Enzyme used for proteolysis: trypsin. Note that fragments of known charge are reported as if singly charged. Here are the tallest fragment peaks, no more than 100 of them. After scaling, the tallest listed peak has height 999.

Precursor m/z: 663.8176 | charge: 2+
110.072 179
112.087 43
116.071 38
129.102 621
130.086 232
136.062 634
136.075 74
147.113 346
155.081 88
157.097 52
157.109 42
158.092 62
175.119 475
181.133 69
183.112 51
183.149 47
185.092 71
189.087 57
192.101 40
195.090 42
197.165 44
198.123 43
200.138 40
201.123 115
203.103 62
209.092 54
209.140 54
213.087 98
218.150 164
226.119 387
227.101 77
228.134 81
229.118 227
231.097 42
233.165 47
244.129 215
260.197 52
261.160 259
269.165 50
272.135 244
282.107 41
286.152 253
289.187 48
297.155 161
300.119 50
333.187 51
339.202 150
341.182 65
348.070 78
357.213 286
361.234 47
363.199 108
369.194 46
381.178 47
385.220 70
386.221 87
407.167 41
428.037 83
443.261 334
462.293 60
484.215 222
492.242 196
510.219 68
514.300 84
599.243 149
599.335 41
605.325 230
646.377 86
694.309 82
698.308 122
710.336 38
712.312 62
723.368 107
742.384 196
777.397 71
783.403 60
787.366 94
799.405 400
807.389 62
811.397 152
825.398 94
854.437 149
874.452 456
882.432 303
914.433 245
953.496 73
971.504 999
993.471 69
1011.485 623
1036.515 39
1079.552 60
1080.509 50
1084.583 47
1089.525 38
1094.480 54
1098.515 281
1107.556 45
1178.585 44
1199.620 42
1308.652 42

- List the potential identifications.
  LDSPN(deam)GHIETSR
Chance of being right: 0.99

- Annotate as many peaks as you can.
  110.072	immonium H
112.087	immonium R-NH3
157.109	y(1)-H2O
158.092	y(1)-NH3
175.119	y(1)
201.123	a(2)
229.118	b(2)
282.107	DSP-H2O internal
300.119	DSP internal
363.199	y(3)
407.167	PN(deam)GH internal
492.242	y(4)
510.219	b(5)-H2O
605.325	y(5)
742.384	y(6)
799.405	y(7)
914.433	y(8)
993.471	y(9)-H2O
1011.485	y(9)
1080.509	y(10)-H2O
1098.515	y(10)